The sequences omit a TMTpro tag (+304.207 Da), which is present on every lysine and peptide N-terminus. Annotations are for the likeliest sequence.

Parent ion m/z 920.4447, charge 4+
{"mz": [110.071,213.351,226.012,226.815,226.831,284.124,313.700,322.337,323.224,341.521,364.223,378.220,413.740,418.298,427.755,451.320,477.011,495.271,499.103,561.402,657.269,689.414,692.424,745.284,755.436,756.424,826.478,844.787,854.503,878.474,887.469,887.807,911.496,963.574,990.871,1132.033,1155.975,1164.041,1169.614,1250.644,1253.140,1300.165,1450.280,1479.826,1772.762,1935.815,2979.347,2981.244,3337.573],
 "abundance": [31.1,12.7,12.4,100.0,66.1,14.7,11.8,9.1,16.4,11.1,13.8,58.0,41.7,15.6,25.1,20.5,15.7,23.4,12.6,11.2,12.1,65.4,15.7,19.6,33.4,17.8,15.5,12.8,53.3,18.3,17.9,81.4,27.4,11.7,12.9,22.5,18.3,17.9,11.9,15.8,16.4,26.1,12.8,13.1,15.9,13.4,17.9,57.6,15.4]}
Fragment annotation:
- 451.320: y1
- 756.424: y4
- 418.298: b1
- 313.700: b3^2
- 755.436: b4
- 378.220: b4^2
- 854.503: b5
- 427.755: b5^2
- 692.424: y4-CH4SO
- 495.271: y6-NH3^2
- 284.124: internal PAD
- 110.071: immonium H
Matches:
* IHAEVPADESPEM(+15.99)TEGYEGFYHLASM(+15.99)K, 90%
Chemical formula: C150[13C]14H246N34[15N]4O53S2; Monoisotopic mass: 3677.7515 Da; Precursor error: -0.5 ppm; Neutral mass: 3677.750 Da

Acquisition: Digestion of the proteins employed trypsin. Measured on Orbitrap Fusion Lumos.